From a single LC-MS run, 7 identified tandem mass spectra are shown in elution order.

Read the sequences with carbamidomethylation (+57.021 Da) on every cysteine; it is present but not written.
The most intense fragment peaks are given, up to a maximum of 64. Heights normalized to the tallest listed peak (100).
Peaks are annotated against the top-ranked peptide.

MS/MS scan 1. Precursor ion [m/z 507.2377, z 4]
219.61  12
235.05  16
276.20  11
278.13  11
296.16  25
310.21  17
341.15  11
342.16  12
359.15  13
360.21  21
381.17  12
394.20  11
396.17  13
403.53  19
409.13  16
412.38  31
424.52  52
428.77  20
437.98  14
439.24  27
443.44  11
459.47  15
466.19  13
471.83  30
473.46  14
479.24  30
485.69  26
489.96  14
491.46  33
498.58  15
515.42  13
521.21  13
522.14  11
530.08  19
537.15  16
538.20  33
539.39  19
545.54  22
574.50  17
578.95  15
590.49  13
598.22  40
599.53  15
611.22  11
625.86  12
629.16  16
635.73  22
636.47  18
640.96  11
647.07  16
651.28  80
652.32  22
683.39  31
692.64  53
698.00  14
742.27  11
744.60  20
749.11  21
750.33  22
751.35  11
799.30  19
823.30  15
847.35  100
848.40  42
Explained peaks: 278.13 -> y2 +MK; 683.39 -> y6; 823.30 -> b8; 412.38 -> b8++; 485.69 -> b9++ +F; 744.60 -> b14++
Best match: RNHGVDSGFYPLGSCTMK
Reliability: strong, 90%
Alternatives: none
Matched intensity: 10%; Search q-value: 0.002

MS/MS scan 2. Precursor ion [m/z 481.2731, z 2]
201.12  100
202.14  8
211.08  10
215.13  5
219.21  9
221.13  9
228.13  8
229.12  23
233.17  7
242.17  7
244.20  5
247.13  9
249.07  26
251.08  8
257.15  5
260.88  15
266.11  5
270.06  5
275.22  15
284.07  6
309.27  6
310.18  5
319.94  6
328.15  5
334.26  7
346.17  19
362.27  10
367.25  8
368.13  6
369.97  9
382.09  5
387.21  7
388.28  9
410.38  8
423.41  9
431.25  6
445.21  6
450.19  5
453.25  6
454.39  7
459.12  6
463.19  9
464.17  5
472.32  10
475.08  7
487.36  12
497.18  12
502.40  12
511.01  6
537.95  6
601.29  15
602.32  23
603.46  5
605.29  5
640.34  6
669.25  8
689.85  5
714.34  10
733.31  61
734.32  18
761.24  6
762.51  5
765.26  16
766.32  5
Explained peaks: 275.22 -> y2 +KK; 388.28 -> y3 +I; 487.36 -> y4 +V; 244.20 -> y4++; 602.32 -> y5 +D; 733.31 -> y6 +M; 367.25 -> y6++; 229.12 -> b2 +DI; 475.08 -> b4 +MD; 257.15 -> y2-H2O; 211.08 -> b2-H2O; 669.25 -> b6-H2O; 201.12 -> a2; 472.32 -> precursor-H2O++; 603.46 -> y5 isotope; 734.32 -> y6 isotope
Best match: DIMDVIKK
Reliability: very strong, 99%
Alternatives: none
Matched intensity: 45%; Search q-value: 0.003

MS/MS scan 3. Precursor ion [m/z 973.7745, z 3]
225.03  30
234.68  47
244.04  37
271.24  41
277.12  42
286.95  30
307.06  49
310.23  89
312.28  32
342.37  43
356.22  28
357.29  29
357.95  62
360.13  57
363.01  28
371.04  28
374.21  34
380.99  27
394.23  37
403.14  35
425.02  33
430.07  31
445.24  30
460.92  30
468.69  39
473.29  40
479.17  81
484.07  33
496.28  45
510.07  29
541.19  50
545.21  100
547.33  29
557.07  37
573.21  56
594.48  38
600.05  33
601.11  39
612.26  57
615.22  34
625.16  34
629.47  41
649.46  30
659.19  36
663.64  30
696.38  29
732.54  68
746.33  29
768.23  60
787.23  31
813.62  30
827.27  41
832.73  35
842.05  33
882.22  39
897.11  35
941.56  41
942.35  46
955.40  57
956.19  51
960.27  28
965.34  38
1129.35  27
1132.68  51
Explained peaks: 307.06 -> y2 +CK; 394.23 -> y3 +S; 541.19 -> y4 +F; 612.26 -> y5 +A; 356.22 -> y6++ +V; 768.23 -> y7 +G; 832.73 -> y16++; 882.22 -> y17++ +V; 960.27 -> y19++ +GV; 1132.68 -> y22++ +TEN; 225.03 -> b2 +[Gln->pyro-Glu]-QL; 787.23 -> b15++; 380.99 -> b4-H2O; 510.07 -> b5-H2O; 371.04 -> a4
Best match: [Gln->pyro-Glu]-QLSSEQTENGVVCASAGNHAQGVAFSCK
Reliability: strong, 90%
Alternatives: none
Matched intensity: 22%; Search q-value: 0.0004

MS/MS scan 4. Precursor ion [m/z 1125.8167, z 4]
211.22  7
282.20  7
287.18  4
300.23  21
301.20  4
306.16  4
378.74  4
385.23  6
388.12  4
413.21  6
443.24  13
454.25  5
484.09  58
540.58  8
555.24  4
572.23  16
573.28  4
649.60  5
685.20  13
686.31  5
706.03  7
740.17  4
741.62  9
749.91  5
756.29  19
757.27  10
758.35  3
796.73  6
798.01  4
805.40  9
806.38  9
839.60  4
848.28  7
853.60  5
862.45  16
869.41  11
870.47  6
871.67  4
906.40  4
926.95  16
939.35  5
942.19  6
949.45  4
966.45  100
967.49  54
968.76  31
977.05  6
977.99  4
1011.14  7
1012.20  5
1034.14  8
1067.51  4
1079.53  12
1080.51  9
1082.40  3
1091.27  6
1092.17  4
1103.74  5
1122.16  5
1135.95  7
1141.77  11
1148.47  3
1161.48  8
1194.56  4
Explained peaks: 306.16 -> y2 +MR; 443.24 -> y3 +H; 572.23 -> y4 +E; 685.20 -> y5 +I; 756.29 -> y6 +A; 378.74 -> y6++; 869.41 -> y7 +L; 966.45 -> y8 +P; 484.09 -> y8++; 1079.53 -> y9 +I; 540.58 -> y9++; 1194.56 -> y10 +D; 1103.74 -> y20++; 300.23 -> b3 +LAD; 413.21 -> b4 +L; 939.35 -> b8; 1067.51 -> b9 +K; 741.62 -> b13++; 805.40 -> b14++ +Q; 977.05 -> b17++ +LET; 555.24 -> y4-NH3; 949.45 -> y8-NH3; 385.23 -> a4; 926.95 -> y25+++ or b16++; 573.28 -> y4 isotope; 686.31 -> y5 isotope; 757.27 -> y6 isotope; 870.47 -> y7 isotope; 967.49 -> y8 isotope; 1080.51 -> y9 isotope
Best match: LADLMEEHKTELAQLETLDNGKPINETTNGDIPLAIEHMR
Reliability: very strong, 99%
Alternatives: none
Matched intensity: 66%; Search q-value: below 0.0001

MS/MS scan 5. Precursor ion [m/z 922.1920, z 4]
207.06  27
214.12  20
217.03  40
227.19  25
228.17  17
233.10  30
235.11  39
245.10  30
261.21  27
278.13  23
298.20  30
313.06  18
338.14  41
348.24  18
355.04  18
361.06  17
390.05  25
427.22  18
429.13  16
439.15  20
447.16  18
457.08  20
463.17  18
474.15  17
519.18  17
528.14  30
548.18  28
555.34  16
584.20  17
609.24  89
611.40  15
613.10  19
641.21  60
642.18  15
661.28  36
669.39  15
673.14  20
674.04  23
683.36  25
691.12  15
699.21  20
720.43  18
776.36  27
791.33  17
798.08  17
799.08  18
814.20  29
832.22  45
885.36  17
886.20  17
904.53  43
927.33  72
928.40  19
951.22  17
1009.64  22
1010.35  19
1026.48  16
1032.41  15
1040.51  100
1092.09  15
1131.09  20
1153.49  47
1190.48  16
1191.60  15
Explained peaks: 427.22 -> y3 +HDR; 214.12 -> y3++; 555.34 -> y4 +Q; 278.13 -> y4++; 699.21 -> y6 +SG; 814.20 -> y7 +D; 927.33 -> y8 +L; 1026.48 -> y9 +V; 683.36 -> y12++ +PEL; 1153.49 -> y31+++; 528.14 -> b5; 641.21 -> b6 +I; 885.36 -> b8 +PF; 1032.41 -> b9 +F; 1190.48 -> b11 +TG; 642.18 -> b6 isotope; 928.40 -> y8 isotope
Best match: ARNGEIPFFTGIDSPYEEPEAPELVLDSGQHDR
Reliability: strong, 90%
Alternatives: none
Matched intensity: 27%; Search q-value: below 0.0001

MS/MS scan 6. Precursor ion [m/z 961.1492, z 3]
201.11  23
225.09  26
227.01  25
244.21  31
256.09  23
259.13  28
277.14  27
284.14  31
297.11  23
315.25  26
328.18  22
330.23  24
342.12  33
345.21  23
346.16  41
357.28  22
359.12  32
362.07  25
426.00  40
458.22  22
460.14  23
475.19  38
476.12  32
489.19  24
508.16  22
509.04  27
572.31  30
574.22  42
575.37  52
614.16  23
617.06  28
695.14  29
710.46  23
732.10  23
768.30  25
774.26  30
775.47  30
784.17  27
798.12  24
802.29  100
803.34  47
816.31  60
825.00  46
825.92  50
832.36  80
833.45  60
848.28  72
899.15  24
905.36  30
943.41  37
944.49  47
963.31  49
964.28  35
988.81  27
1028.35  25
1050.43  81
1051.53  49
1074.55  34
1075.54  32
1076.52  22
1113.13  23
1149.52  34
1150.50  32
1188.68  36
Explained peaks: 508.16 -> y4; 832.36 -> y7 +PLN; 1074.55 -> y9 +IE; 225.09 -> b2 +SH; 362.07 -> b3 +H; 345.21 -> b7++; 802.29 -> b8 +L; 1028.35 -> b10 +PE; 572.31 -> b11++ +D; 848.28 -> b15++; 825.92 -> b22+++; 277.14 -> y2-NH3; 458.22 -> b4-H2O; 614.16 -> b6-H2O; 774.26 -> b14-H2O++ or a8; 803.34 -> b8 isotope
Best match: SHHNVGGLPEDM[Oxidation]QFELIEPLNTLFK
Reliability: very strong, 99%
Alternatives: none
Matched intensity: 29%; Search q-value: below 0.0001

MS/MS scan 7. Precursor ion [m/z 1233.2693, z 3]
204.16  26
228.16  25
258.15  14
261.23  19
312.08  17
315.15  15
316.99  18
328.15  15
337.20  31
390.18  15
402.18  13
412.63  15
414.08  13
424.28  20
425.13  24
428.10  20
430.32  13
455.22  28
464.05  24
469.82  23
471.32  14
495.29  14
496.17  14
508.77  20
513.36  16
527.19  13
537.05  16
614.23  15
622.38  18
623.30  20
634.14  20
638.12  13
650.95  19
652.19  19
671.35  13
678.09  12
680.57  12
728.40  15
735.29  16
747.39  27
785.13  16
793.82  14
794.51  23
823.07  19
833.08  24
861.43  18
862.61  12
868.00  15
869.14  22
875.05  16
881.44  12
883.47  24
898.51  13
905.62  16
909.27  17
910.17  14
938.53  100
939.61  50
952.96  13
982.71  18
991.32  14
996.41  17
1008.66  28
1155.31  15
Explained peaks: 204.16 -> y2 +GK; 261.23 -> y3 +G; 390.18 -> y4 +E; 794.51 -> y8; 785.13 -> b15++; 424.28 -> b4-H2O; 622.38 -> b6-H2O
Best match: QAELVVKEEGAVEEGNTVVLDFEGFVDGEAFEGGK
Reliability: strong, 90%
Alternatives: none
Matched intensity: 11%; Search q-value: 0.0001

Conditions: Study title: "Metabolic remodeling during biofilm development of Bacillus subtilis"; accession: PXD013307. The sample was taken from Bacillus subtilis subsp. subtilis NCIB 3610 = ATCC 6051 = DSM 10. Recorded for this sample: strain: NCIB 3610; material: pellicle biofilm cells; time: 28 h. For digestion, trypsin was used. Fragmented using HCD. MS2 resolution: low (0.5 m/z tolerance).